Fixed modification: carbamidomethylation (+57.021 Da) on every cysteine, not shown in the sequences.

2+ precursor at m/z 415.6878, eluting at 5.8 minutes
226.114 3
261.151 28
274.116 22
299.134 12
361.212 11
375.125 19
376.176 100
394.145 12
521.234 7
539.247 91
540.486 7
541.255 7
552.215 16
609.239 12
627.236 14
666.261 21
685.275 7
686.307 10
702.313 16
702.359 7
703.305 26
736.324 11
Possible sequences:
  QYYDGGK, 0.99
PTMs: none
Precursor mass error: +0.5 ppm
Intensity explained: 73%
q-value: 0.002
Annotation:
226.114 3 none
261.151 28 y3
274.116 22 b2-H2O
299.134 12 none
361.212 11 none
375.125 19 none
376.176 100 y4
394.145 12 none
521.234 7 y5-H2O
539.247 91 y5
540.486 7 none
541.255 7 none
552.215 16 b4-H2O
609.239 12 b5-H2O
627.236 14 b5
666.261 21 b6-H2O
685.275 7 y6-NH3
686.307 10 none
702.313 16 y6
702.359 7 none
703.305 26 none
736.324 11 none

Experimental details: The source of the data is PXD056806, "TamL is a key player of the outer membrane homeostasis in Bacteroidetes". The sample under study is from Flavobacterium johnsoniae. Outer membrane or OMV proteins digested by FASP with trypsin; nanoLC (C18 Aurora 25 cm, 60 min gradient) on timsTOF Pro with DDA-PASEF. Proteins were subjected to digestion with trypsin. Recorded on timsTOF Pro.